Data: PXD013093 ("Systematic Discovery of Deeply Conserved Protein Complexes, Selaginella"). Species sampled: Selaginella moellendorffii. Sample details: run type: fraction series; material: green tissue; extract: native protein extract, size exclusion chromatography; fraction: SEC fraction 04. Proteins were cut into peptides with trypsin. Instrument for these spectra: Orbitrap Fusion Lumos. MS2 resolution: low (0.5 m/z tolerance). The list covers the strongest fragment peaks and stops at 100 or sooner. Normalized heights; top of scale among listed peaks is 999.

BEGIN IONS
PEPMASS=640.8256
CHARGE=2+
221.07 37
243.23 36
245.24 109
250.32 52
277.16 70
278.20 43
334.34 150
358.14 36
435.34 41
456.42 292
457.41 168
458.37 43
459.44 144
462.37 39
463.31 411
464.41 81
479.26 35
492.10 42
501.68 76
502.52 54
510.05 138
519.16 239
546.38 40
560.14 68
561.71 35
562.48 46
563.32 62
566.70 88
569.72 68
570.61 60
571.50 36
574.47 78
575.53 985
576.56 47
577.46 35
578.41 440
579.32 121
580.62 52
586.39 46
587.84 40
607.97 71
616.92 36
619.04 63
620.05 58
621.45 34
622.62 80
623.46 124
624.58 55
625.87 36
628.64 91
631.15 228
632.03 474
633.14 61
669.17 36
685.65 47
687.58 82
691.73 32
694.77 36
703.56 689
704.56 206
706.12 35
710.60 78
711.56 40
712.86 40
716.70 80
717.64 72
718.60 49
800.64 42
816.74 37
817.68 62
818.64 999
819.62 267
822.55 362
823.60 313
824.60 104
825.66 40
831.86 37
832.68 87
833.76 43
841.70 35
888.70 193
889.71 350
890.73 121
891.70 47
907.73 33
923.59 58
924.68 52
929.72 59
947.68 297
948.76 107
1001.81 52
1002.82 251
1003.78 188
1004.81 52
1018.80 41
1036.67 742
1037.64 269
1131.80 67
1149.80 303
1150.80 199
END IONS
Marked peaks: 245.24 y2, 334.34 b3, 435.34 a4, 459.44 y4, 463.31 b4, 464.41 b4 isotope, 578.41 b5, 579.32 b5 isotope, 632.03 prec-H2O 2+, 685.65 y6-H2O, 703.56 y6, 704.56 y6 isotope, 800.64 y7-H2O, 818.64 y7, 819.62 y7 isotope, 822.55 b7, 923.59 b8, 929.72 y8-H2O, 947.68 y8, 948.76 y8 isotope, 1036.67 b9, 1037.64 b9 isotope, 1131.80 b10-H2O, 1149.80 b10, 1150.80 b10 isotope
Putative peptide: GYIEDPM[+15.9949]TLLL
Reliability: 0.99
Modified residues: oxidation on M7; Calculated mass: 1279.6370 Da; Precursor error: -0.3 ppm; Explained intensity: 49%; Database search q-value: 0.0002; Organism: Selaginella moellendorffii; Neutral mass: 1279.637 Da; Order not fixed by the main ion series: G1-I3, P6-M7